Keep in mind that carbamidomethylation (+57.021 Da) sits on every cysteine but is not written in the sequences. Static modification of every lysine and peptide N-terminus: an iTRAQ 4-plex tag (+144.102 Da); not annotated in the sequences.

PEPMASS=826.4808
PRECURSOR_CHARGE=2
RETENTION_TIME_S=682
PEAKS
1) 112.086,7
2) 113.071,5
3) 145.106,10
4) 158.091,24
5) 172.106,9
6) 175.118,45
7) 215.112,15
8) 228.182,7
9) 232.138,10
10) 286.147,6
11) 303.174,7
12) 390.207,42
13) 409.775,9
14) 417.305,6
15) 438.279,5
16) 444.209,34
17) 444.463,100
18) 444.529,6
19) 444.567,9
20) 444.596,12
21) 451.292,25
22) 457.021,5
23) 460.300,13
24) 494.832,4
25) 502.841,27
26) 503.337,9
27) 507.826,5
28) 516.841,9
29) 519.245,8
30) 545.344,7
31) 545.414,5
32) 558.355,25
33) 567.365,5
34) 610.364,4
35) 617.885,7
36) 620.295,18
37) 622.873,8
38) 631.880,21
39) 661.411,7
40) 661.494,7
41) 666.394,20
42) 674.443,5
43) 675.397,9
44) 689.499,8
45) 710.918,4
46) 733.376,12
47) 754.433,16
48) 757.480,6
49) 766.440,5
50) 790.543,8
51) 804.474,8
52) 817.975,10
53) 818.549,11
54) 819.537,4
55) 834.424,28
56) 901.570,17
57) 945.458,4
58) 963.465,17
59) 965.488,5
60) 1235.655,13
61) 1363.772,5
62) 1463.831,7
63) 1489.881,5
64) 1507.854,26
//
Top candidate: KKETITESAGR, almost certain, 99%
Modifications: only the fixed ones | Monoisotopic mass: 1650.9630 Da | Mass error: -9.7 ppm | Explained intensity: 52% | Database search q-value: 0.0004 | From protein: Calcium load-activated calcium channel (TMCO1, Q9UM00) | Organism: Homo sapiens | Order taken from the database: none
Fragment matches: imm(R-NH3) 112.09, intact tag 145.11, y1-NH3 158.09, y1 175.12, y2-NH3 215.11, y2 232.14, y3-NH3 286.15, y3 303.17, y4 390.21, b1 417.31, b5-H2O^2 507.83, b5^2 516.84, y5 519.25, b6-H2O^2 558.36, b6^2 567.37, y6 620.30, b7-H2O^2 622.87, b7^2 631.88, a2 661.49, b8-H2O^2 666.39, b8^2 675.40, b2 689.50, b9^2 710.92, y7 733.38, a3 790.54, prec-NH3^2 817.98, b3 818.55, y8 834.42, b4-H2O 901.57, y9-H2O 945.46, y9 963.47, y10 1235.66

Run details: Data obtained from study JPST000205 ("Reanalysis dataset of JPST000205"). Sample organism: Homo sapiens. The sample: strain: HCT116; material: cells; health: colorectal cancer; itraq mix: metastatic clone (116, 117) vs non-metastatic parent clone (114, 115). Enzyme used for proteolysis: trypsin. Recorded on LTQ Orbitrap Velos.